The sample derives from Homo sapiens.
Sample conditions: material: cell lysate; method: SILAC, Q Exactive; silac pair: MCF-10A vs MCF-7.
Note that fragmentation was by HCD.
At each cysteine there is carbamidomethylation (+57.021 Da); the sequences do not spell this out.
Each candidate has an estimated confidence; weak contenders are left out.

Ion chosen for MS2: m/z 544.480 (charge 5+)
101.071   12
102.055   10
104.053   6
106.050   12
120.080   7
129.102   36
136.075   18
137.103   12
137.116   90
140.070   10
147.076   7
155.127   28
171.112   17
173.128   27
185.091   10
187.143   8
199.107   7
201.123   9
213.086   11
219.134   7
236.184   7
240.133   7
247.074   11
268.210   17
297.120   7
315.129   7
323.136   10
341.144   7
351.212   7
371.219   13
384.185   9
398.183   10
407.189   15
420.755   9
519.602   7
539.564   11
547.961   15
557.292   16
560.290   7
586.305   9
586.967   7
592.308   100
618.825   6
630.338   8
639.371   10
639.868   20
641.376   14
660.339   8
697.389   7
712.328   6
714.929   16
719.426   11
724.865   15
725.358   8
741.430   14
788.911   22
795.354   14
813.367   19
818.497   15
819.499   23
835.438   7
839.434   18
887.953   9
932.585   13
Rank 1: ETQEKNTLPTKETIEQEKRSEIS
Posterior probability: 90%
Molecular formula: C113H192N32O45; Backbone bonds with an ion: 7 of 22; Source protein: Thymosin beta-10 (TMSB10, P63313); Precursor neutral mass: 2717.364 Da; Order taken from the database: E1-L8, T13-E21
Peak identities:
101.071: immonium Q
102.055: a1
106.050: y1
201.123: y2-H2O
213.086: b2-H2O
219.134: y2
341.144: b3-H2O
407.189: b7-H2O^2
557.292: internal PTKET
592.308: y15^3
660.339: y11^2
712.328: b6-H2O
724.865: y12^2
788.911: y13^2
813.367: b7-H2O
839.434: y14^2
887.953: y15^2